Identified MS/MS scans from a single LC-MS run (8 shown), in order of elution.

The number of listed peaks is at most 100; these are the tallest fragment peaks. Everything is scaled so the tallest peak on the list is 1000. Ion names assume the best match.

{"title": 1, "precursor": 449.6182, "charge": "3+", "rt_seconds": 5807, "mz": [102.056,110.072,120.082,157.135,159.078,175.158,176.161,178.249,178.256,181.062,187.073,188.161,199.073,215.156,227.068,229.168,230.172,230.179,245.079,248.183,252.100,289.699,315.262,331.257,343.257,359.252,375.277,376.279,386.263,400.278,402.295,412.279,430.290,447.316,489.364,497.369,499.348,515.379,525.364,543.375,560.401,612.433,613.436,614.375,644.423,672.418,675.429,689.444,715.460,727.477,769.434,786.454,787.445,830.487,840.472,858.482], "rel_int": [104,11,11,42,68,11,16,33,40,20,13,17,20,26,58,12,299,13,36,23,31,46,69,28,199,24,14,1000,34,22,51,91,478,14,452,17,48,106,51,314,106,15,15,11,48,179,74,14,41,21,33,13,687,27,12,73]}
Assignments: [(376.279, "y1 +K[TMT6plex]"), (489.364, "y2 +L"), (560.401, "y3 +A"), (675.429, "y4 +D"), (343.257, "b1 +[TMT6plex]-L"), (430.290, "b2 +S"), (543.375, "b3 +L"), (672.418, "b4 +E"), (787.445, "b5 +D"), (858.482, "b6 +A"), (359.252, "y1-NH3"), (412.279, "b2-H2O"), (525.364, "b3-H2O"), (769.434, "b5-H2O"), (840.472, "b6-H2O"), (315.262, "a1"), (402.295, "a2"), (515.379, "a3"), (644.423, "a4"), (830.487, "a6"), (159.078, "int DA-CO"), (187.073, "int DA"), (227.068, "int ED-H2O"), (245.079, "int ED"), (102.056, "immonium E"), (230.172, "cleaved tag")]
Plausible peptides:
  [TMT6plex]-LSLEDALK[TMT6plex], probability 0.99
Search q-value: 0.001 | Protein match: Outer membrane efflux protein (Dhaf_4479, B8FWI2) | Protein positions: 67-74 | Organism: Desulfitobacterium hafniense | Measured neutral mass: 1345.833 Da | Order taken from the database: none

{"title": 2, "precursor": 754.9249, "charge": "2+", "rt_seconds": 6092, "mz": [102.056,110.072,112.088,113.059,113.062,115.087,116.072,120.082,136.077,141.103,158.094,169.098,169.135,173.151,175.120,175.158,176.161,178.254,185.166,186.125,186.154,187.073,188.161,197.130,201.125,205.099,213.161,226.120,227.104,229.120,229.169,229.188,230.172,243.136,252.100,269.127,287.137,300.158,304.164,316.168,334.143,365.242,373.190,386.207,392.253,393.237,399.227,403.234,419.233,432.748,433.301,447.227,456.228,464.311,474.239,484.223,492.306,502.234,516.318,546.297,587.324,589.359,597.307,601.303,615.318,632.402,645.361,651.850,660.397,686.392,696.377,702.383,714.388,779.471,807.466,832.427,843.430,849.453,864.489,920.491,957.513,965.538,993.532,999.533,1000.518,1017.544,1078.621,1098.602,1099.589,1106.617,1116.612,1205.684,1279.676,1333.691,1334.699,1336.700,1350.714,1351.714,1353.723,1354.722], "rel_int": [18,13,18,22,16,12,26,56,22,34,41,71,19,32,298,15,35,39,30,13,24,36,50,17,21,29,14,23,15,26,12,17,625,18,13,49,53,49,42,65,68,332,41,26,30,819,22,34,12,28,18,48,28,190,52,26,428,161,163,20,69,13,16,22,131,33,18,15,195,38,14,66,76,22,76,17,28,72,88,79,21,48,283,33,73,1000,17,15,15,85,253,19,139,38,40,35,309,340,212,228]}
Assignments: [(175.120, "y1 +R"), (304.164, "y2 +E"), (403.234, "y3 +V"), (516.318, "y4 +L"), (645.361, "y5 +E"), (702.383, "y6 +G"), (849.453, "y7 +F"), (920.491, "y8 +A"), (1017.544, "y9 +P"), (1116.612, "y10 +V"), (393.237, "b1 +[TMT6plex]-Y"), (492.306, "b2 +V"), (589.359, "b3 +P"), (660.397, "b4 +A"), (807.466, "b5 +F"), (864.489, "b6 +G"), (993.532, "b7 +E"), (1106.617, "b8 +L"), (1205.684, "b9 +V"), (158.094, "y1-NH3"), (287.137, "y2-NH3"), (386.207, "y3-NH3"), (832.427, "y7-NH3"), (999.533, "y9-H2O"), (1000.518, "y9-NH3"), (1098.602, "y10-H2O"), (1099.589, "y10-NH3"), (365.242, "a1"), (464.311, "a2"), (632.402, "a4"), (779.471, "a5"), (965.538, "a7"), (1078.621, "a8"), (141.103, "int PA-CO"), (169.098, "int PA"), (169.135, "int VP-CO"), (185.166, "int LV-CO"), (187.073, "int GE"), (197.130, "int VP"), (201.125, "int VE-CO"), (205.099, "int FG"), (213.161, "int LV"), (229.120, "int VE"), (243.136, "int EL"), (300.158, "int GEL"), (316.168, "int PAF"), (334.143, "int FGE"), (373.190, "int PAFG"), (399.227, "int GELV"), (447.227, "int FGEL"), (502.234, "int PAFGE"), (615.318, "int PAFGEL"), (102.056, "immonium E"), (112.088, "immonium R-NH3"), (120.082, "immonium F"), (136.077, "immonium Y"), (230.172, "cleaved tag")]
Plausible peptides:
  [TMT6plex]-YVPAFGELVER, probability 0.99
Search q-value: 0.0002 | Protein match: Nucleotidyltransferase substrate binding protein, HI0074 family (Dhaf_0348, B8G1P2) | Protein positions: 115-125 | Organism: Desulfitobacterium hafniense | Measured neutral mass: 1507.835 Da | Order taken from the database: none

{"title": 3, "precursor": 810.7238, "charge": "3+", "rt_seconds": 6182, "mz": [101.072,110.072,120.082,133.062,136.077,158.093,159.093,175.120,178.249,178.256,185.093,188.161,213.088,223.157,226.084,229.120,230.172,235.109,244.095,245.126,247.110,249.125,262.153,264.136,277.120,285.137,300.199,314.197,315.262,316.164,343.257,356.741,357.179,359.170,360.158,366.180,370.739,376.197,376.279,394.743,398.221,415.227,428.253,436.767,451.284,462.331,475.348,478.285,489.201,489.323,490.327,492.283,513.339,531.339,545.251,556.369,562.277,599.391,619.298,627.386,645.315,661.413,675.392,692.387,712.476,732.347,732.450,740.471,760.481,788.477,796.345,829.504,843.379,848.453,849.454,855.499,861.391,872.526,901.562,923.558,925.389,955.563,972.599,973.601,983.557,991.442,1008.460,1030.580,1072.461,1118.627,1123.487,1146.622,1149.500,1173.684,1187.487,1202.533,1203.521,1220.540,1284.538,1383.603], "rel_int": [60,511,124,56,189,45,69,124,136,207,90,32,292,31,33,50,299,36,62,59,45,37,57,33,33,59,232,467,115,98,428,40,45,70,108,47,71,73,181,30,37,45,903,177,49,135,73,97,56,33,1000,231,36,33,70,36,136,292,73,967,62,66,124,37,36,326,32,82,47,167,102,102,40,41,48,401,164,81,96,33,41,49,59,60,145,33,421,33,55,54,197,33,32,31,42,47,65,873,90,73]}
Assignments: [(175.120, "y1 +R"), (262.153, "y2 +S"), (376.197, "y3 +N"), (562.277, "y4 +W"), (796.345, "y6 +SM[Oxidation]"), (925.389, "y7 +E"), (1072.461, "y8 +F"), (1187.487, "y9 +D"), (1284.538, "y10 +P"), (343.257, "b1 +[TMT6plex]-L"), (490.327, "b2 +F"), (627.386, "b3 +H"), (314.197, "b3++"), (740.471, "b4 +I"), (370.739, "b4++"), (855.499, "b5 +D"), (428.253, "b5++"), (983.557, "b6 +Q"), (492.283, "b6++"), (1146.622, "b7 +Y"), (158.093, "y1-NH3"), (245.126, "y2-NH3"), (359.170, "y3-NH3"), (545.251, "y4-NH3"), (645.315, "y5-CH4SO"), (732.347, "y6-CH4SO"), (861.391, "y7-CH4SO"), (1008.460, "y8-CH4SO"), (1123.487, "y9-CH4SO"), (1220.540, "y10-CH4SO"), (1383.603, "y11-CH4SO"), (315.262, "a1"), (462.331, "a2"), (599.391, "a3"), (712.476, "a4"), (955.563, "a6"), (1118.627, "a7"), (185.093, "int PD-CO"), (213.088, "int PD"), (229.120, "int ID"), (244.095, "int DQ"), (249.125, "int FE-CO"), (277.120, "int FE"), (285.137, "int FH"), (357.179, "int IDQ"), (360.158, "int PDF"), (366.180, "int HID"), (398.221, "int FHI"), (489.201, "int PDFE"), (101.072, "immonium Q"), (110.072, "immonium H"), (120.082, "immonium F"), (136.077, "immonium Y"), (159.093, "immonium W"), (230.172, "cleaved tag")]
Plausible peptides:
  [TMT6plex]-LFHIDQYPDFESM[Oxidation]WNSR, probability 0.99
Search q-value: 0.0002 | Protein match: Radical SAM domain protein (Dhaf_4182, B8FTU8) | Protein positions: 302-318 | Organism: Desulfitobacterium hafniense | Measured neutral mass: 2429.150 Da | Order taken from the database: S12-M13

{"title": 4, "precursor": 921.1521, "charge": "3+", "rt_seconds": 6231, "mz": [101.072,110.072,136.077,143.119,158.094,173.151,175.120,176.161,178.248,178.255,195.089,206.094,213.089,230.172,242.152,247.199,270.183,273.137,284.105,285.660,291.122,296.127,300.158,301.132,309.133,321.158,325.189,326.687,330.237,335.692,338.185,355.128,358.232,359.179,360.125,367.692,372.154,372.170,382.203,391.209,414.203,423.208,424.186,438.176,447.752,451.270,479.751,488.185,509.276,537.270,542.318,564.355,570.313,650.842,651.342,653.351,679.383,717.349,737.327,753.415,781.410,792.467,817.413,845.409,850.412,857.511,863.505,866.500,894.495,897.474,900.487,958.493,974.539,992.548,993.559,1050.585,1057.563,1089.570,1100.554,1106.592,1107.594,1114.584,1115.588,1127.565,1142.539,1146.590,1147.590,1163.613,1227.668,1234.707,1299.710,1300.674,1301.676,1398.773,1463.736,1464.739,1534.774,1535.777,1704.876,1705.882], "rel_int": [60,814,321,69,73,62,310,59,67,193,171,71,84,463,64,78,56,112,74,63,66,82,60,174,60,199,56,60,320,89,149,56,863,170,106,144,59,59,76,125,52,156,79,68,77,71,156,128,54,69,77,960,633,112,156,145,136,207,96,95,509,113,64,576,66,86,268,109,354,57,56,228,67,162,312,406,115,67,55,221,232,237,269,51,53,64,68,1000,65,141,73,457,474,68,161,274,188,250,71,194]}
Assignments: [(175.120, "y1 +R"), (338.185, "y2 +Y"), (451.270, "y3 +I"), (564.355, "y4 +L"), (679.383, "y5 +D"), (792.467, "y6 +L"), (863.505, "y7 +A"), (992.548, "y8 +E"), (1106.592, "y9 +N"), (1163.613, "y10 +G"), (1300.674, "y11 +H"), (650.842, "y11++"), (1463.736, "y12 +Y"), (1534.774, "y13 +A"), (1704.876, "y15 +GI"), (358.232, "b1 +[TMT6plex]-Q"), (570.313, "b3 +PD"), (717.349, "b4 +M[Oxidation]"), (845.409, "b5 +Q"), (958.493, "b6 +L"), (1057.563, "b7 +V"), (1114.584, "b8 +G"), (1227.668, "b9 +I"), (158.094, "y1-NH3"), (321.158, "y2-NH3"), (974.539, "y8-H2O"), (1089.570, "y9-NH3"), (1146.590, "y10-NH3"), (653.351, "b4-CH4SO"), (781.410, "b5-CH4SO"), (894.495, "b6-CH4SO"), (993.559, "b7-CH4SO"), (1050.585, "b8-CH4SO"), (1234.707, "b10-CH4SO"), (330.237, "a1"), (542.318, "a3"), (817.413, "a5"), (195.089, "int HG"), (213.089, "int PD"), (242.152, "int QL"), (270.183, "int LVG"), (273.137, "int YH-CO"), (300.158, "int ALD"), (301.132, "int YH"), (309.133, "int HGN"), (360.125, "int PDM[Oxidation]"), (372.154, "int GNEA"), (372.170, "int AYH"), (438.176, "int HGNE"), (488.185, "int PDM[Oxidation]Q"), (101.072, "immonium Q"), (110.072, "immonium H"), (136.077, "immonium Y"), (230.172, "cleaved tag"), (651.342, "y11++ isotope"), (1107.594, "y9 isotope"), (1115.588, "b8 isotope"), (1147.590, "y10-NH3 isotope"), (1301.676, "y11 isotope"), (1464.739, "y12 isotope"), (1535.777, "y13 isotope")]
Plausible peptides:
  [TMT6plex]-QPDM[Oxidation]QLVGIAYHGNEALDLIYR, probability 0.99
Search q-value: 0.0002 | Protein match: Stage 0 sporulation protein A homolog (Dhaf_3481, B8FQ38) | Protein positions: 27-48 | Organism: Desulfitobacterium hafniense | Measured neutral mass: 2760.434 Da | Order taken from the database: P2-D3

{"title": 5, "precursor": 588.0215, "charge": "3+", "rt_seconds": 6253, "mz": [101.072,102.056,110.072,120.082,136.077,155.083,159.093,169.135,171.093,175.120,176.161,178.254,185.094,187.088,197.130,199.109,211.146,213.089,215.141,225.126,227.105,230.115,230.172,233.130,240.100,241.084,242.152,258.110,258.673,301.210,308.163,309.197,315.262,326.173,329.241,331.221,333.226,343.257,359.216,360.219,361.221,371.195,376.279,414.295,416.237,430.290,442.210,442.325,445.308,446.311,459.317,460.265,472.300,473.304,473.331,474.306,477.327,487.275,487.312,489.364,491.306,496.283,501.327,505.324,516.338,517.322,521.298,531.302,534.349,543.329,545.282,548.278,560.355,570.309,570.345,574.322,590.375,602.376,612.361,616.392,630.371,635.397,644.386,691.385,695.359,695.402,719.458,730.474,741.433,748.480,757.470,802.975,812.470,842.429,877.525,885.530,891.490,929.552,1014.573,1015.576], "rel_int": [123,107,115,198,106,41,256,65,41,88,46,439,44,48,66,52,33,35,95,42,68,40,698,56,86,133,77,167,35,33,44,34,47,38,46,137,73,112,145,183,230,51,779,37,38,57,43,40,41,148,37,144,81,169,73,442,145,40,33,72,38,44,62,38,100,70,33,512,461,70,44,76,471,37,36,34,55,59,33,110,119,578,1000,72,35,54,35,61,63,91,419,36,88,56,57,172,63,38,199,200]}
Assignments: [(376.279, "y1 +K[TMT6plex]"), (477.327, "y2 +T"), (534.349, "y3 +G"), (635.397, "y4 +T"), (748.480, "y5 +I"), (877.525, "y6 +E"), (331.221, "b1 +[TMT6plex]-T"), (460.265, "b2 +E"), (531.302, "b3 +A"), (644.386, "b4 +I"), (757.470, "b5 +I"), (885.530, "b6 +Q"), (1014.573, "b7 +E"), (459.317, "y2-H2O"), (516.338, "y3-H2O"), (517.322, "y3-NH3"), (258.673, "y3-H2O++"), (309.197, "y4-H2O++"), (730.474, "y5-H2O"), (616.392, "a4"), (371.195, "int IQE"), (101.072, "immonium Q"), (102.056, "immonium E"), (230.172, "cleaved tag"), (1015.576, "b7 isotope")]
Plausible peptides:
  [TMT6plex]-TEAIIQEITGTK[TMT6plex], probability 0.99
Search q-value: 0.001 | Protein match: Polysaccharide deacetylase (Dhaf_3669, B8FQZ9) | Protein positions: 129-140 | Organism: Desulfitobacterium hafniense | Measured neutral mass: 1761.043 Da | Order taken from the database: none

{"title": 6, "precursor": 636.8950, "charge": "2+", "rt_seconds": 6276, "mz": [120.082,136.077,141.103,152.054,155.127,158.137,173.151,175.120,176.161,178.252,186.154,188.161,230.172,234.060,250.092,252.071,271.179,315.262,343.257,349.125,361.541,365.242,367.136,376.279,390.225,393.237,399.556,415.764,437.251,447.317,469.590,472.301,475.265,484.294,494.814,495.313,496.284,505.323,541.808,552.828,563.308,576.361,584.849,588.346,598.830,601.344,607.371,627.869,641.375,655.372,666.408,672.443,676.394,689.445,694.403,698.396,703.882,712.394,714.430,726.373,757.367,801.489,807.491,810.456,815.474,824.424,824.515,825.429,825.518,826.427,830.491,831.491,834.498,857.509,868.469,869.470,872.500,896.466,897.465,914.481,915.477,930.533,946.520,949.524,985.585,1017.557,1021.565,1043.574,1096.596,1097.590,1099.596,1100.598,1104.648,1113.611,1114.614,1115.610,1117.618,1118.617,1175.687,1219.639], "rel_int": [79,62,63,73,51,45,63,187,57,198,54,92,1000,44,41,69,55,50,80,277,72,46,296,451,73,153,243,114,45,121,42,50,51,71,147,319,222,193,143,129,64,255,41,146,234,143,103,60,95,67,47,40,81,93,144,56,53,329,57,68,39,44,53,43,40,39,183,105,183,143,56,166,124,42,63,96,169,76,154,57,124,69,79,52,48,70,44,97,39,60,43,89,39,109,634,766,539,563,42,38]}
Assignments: [(175.120, "y1 +R"), (672.443, "y6"), (801.489, "y7 +E"), (930.533, "y8 +E"), (343.257, "b1 +[TMT6plex]-L"), (472.301, "b2 +E"), (601.344, "b3 +E"), (714.430, "b4 +I"), (815.474, "b5 +T"), (872.500, "b6 +G"), (985.585, "b7 +I"), (271.179, "y2-NH3"), (315.262, "a1"), (230.172, "cleaved tag")]
Plausible peptides:
  [TMT6plex]-LEEITGILR, probability 0.90
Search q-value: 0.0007 | Protein match: Beta-lactamase domain protein (Dhaf_1031, B8FZL7) | Protein positions: 249-257 | Organism: Desulfitobacterium hafniense | Measured neutral mass: 1271.775 Da | Order taken from the database: none

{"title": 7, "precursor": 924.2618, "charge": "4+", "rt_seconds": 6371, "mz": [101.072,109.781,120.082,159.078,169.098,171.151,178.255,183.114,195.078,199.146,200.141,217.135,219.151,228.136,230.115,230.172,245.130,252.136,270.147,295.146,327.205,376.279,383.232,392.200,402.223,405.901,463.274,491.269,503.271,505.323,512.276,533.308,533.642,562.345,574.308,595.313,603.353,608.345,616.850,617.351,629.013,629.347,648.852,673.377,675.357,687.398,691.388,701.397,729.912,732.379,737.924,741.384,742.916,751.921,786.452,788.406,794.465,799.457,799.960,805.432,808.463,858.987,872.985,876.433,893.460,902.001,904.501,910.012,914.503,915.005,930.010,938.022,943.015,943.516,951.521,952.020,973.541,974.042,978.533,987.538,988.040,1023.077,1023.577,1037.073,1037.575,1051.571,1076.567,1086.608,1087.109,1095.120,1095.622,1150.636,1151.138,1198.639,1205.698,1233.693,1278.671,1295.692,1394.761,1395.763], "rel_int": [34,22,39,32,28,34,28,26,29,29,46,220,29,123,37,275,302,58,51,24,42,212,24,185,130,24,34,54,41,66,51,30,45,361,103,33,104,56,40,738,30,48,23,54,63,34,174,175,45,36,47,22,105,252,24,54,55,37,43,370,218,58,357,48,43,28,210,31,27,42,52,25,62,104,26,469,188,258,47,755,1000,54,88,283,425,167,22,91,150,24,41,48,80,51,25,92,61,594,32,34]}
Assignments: [(376.279, "y1 +K[TMT6plex]"), (505.323, "y2 +E"), (562.345, "y3 +G"), (691.388, "y4 +E"), (805.432, "y5 +N"), (904.501, "y6 +V"), (1051.571, "y7 +F"), (1198.639, "y8 +F"), (1295.692, "y9 +P"), (1394.761, "y10 +V"), (402.223, "b2 +[TMT6plex]-GD"), (503.271, "b3 +T"), (574.308, "b4 +A"), (675.357, "b5 +T"), (732.379, "b6 +G"), (876.433, "b8 +GS"), (1233.693, "b9 +K[TMT6plex]"), (617.351, "b9++"), (701.397, "b11++ +PA"), (751.921, "b12++ +T"), (808.463, "b13++ +L"), (872.985, "b14++ +E"), (952.020, "b16++ +TG"), (987.538, "b17++ +A"), (1037.073, "b18++ +V"), (1086.608, "b19++ +V"), (1150.636, "b20++ +Q"), (1395.763, "b24++"), (673.377, "y4-H2O"), (788.406, "y5-NH3"), (1278.671, "y9-NH3"), (608.345, "b9-H2O++"), (742.916, "b12-H2O++"), (799.457, "b13-H2O++"), (914.503, "b15-H2O++"), (943.015, "b16-H2O++"), (978.533, "b17-H2O++"), (1205.698, "a9"), (159.078, "int TG"), (169.098, "int PA"), (171.151, "int VV-CO"), (199.146, "int VV"), (200.141, "int VQ-CO"), (217.135, "int PF-CO"), (228.136, "int VQ"), (230.115, "int ATG"), (245.130, "int PF"), (252.136, "int PAT-H2O"), (270.147, "int PAT"), (295.146, "int FF"), (327.205, "int VVQ"), (383.232, "int PATL"), (392.200, "int PFF"), (491.269, "int VPFF"), (512.276, "int PATLE"), (101.072, "immonium Q"), (120.082, "immonium F"), (230.172, "cleaved tag"), (799.960, "b13-H2O++ isotope"), (915.005, "b15-H2O++ isotope"), (943.516, "b16-H2O++ isotope"), (988.040, "b17++ isotope"), (1037.575, "b18++ isotope"), (1087.109, "b19++ isotope"), (1151.138, "b20++ isotope")]
Plausible peptides:
  [TMT6plex]-GDTATGGSK[TMT6plex]PATLETGAVVQVPFFVNEGEK[TMT6plex], probability 0.99
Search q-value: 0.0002 | Protein match: Elongation factor P (efp, B8FQ76) | Protein positions: 142-171 | Organism: Desulfitobacterium hafniense | Measured neutral mass: 3693.018 Da | Order taken from the database: G1-D2, G7-S8, P10-A11, T15-G16

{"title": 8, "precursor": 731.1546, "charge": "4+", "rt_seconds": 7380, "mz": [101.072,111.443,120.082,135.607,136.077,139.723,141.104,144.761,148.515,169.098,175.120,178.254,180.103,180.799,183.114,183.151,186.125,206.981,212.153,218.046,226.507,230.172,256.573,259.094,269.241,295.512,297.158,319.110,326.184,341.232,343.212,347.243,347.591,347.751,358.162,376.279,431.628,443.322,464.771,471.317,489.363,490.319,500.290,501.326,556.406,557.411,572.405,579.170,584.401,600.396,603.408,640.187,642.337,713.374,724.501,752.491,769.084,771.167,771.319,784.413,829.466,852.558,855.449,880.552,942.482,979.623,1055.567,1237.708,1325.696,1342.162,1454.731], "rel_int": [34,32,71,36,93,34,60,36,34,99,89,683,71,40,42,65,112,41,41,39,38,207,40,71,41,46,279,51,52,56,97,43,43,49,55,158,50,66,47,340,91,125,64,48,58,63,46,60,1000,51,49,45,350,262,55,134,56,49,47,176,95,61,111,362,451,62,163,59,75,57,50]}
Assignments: [(175.120, "y1 +R"), (343.212, "y3 +PA"), (642.337, "y6 +GQN"), (713.374, "y7 +A"), (784.413, "y8 +A"), (855.449, "y9 +A"), (942.482, "y10 +S"), (1055.567, "y11 +L"), (1325.696, "y14 +GNV"), (471.317, "b3 +[TMT6plex]-AGI"), (584.401, "b4 +L"), (752.491, "b6 +PA"), (880.552, "b7 +Q"), (979.623, "b8 +V"), (1237.708, "b10 +EE"), (326.184, "y3-NH3"), (1454.731, "y15-H2O"), (443.322, "a3"), (556.406, "a4"), (724.501, "a6"), (852.558, "a7"), (141.104, "int PA-CO"), (169.098, "int PA"), (259.094, "int EE"), (297.158, "int PAQ"), (319.110, "int M[Oxidation]GN"), (358.162, "int VEE"), (101.072, "immonium Q"), (230.172, "cleaved tag")]
Plausible peptides:
  [TMT6plex]-AGILPAQVEEVIM[Oxidation]GNVLSAAAGQNPAR, probability 0.99
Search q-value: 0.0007 | Protein match: Acetyl-CoA acetyltransferase (Dhaf_2857, B8FXG1) | Protein positions: 41-67 | Organism: Desulfitobacterium hafniense | Measured neutral mass: 2920.589 Da | Order taken from the database: A1-I3, P5-A6, V11-M13, G14-V16, G22-N24, P25-A26

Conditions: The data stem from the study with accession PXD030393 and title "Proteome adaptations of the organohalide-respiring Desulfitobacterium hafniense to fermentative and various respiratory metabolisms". Species of origin: Desulfitobacterium hafniense DCB-2. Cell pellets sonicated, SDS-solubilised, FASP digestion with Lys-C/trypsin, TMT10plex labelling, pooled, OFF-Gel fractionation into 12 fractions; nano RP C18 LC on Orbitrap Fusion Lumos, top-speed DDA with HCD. Sample conditions: strain: DCB-2; material: cells; extract: OFF-Gel peptide fraction; fraction: 02. Digestion of the proteins employed trypsin. Instrument: Orbitrap Fusion Lumos, HCD.